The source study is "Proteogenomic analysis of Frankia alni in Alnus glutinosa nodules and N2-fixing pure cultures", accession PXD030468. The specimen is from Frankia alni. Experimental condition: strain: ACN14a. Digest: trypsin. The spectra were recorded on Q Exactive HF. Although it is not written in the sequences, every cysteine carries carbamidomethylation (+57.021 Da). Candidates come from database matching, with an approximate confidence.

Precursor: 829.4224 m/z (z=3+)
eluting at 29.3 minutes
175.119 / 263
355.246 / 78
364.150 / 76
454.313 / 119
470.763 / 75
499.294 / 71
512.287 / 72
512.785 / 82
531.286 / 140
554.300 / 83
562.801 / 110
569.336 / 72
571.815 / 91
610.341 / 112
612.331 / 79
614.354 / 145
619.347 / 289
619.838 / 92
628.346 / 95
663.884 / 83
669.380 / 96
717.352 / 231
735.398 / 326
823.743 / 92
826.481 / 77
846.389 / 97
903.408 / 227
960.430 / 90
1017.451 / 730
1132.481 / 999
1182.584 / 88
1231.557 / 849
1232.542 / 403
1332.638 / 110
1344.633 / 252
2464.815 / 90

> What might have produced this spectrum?
RVVVDKENTTIVDGGGEADAVADR
Certainty: almost certain, 99%

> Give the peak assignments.
y12 = 1132.481; y13 = 1231.557; y11 = 1017.451; b13(2+) = 735.398; b11-18(2+) = 619.347; y1 = 175.119; y14 = 1344.633; y7 = 717.352; y9 = 903.408; y5 = 531.286; b4 = 454.313; b10-18(2+) = 562.801; y8 = 846.389; b12-17(2+) = 669.380; b11(2+) = 628.346; b11-17(2+) = 619.838; parent-17(3+) = 823.743; b10(2+) = 571.815; y10 = 960.430; b9-18(2+) M+1 = 512.785; b3 = 355.246; b7 = 826.481; b8(2+) = 470.763; b5 = 569.336; b9-18(2+) = 512.287

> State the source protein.
Chaperonin GroEL 1 (groEL1, Q0RRL9), residues 320 to 343.

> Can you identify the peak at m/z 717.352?
It is y7 at m/z 717.352: the last 7 residues (ADAVADR), charge 1+.

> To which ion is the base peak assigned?
m/z 1132.481 is labelled y12, which refers to the last 12 residues (DGGGEADAVADR), charge 1+.